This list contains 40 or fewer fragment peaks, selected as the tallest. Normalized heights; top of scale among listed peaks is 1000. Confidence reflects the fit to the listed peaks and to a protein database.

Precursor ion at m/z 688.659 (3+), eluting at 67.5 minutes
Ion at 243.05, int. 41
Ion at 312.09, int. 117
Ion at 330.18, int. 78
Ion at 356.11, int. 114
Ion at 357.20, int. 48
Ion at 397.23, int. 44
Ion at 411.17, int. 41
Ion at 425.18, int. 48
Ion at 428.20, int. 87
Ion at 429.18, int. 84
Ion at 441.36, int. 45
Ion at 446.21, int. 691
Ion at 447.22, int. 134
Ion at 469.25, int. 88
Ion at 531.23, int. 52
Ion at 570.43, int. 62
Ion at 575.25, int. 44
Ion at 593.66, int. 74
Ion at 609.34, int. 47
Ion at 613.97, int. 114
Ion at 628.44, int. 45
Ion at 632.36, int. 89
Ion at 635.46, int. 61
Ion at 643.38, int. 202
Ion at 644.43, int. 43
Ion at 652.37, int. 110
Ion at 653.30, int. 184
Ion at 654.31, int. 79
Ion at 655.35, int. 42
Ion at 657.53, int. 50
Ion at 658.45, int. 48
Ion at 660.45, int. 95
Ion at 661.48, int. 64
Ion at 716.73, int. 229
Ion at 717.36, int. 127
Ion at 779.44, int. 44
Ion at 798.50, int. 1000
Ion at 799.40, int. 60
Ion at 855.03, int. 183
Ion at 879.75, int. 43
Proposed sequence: (-17.03)-QLMLYM(+15.99)VHEM(+15.99)IEGLEGR
Probability correct: 0.90
Molecular formula: C89H142N22O28S3 | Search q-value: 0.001 | From protein: Phosphotransferase (TCDM_04644, V5BQ43) | Organism: Trypanosoma cruzi
Fragment annotation:
356.11 → b3
469.25 → b4
531.23 → y5
613.97 → y15+++
632.36 → b5
643.38 → y11++ or y6-NH3
660.45 → y6
716.73 → y12++
779.44 → b6
798.50 → y13++
855.03 → y14++

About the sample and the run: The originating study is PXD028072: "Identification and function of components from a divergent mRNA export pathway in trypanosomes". Organism of origin: Trypanosoma cruzi Dm28c. Protein digestion was performed with trypsin. Instrument | LTQ Orbitrap XL ETD. Low-resolution MS/MS; allow 0.5 m/z on fragment masses.